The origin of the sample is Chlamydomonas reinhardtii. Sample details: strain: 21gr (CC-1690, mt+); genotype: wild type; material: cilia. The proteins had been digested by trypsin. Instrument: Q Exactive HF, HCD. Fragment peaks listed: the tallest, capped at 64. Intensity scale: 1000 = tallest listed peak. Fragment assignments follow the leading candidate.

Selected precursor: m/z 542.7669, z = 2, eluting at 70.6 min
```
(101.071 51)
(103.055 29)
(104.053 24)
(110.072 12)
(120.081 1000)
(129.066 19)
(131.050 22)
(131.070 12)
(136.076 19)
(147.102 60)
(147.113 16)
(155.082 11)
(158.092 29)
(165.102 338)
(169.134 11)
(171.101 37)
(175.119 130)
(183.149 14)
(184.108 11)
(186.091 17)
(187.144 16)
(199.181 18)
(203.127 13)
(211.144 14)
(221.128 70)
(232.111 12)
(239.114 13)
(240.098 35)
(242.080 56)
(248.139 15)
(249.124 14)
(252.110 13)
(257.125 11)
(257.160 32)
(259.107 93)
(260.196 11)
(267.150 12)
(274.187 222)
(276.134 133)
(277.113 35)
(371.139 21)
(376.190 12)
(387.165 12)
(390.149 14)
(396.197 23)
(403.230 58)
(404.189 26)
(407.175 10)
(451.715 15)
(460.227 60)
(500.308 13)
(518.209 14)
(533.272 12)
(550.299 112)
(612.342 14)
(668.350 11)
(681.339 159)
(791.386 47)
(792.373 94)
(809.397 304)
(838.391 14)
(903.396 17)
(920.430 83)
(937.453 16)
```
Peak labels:
175.119: y1
274.187: y2
403.230: y3
550.299: y4
681.339: y5
809.397: y6
937.453: y7
276.134: b2
404.189: b3
158.092: y1-NH3
257.160: y2-NH3
533.272: y4-NH3
791.386: y6-H2O
792.373: y6-NH3
396.197: y6-H2O^2
920.430: y7-NH3
460.227: y7-H2O^2
259.107: b2-NH3
387.165: b3-NH3
518.209: b4-NH3
248.139: a2
257.125: internal QQ
407.175: internal QMF
101.071: immonium Q
104.053: immonium M
120.081: immonium F
Peptide matches: {"FQQMFEVR": 0.99}
Modified residues: none | Monoisotopic mass: 1083.5172 Da | Matched intensity: 72% | Bond coverage: 7 of 7 | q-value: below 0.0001 | Protein: Dynein gamma chain, flagellar outer arm (ODA2, Q39575) | Protein positions: 1210-1217 | Taxon: Chlamydomonas reinhardtii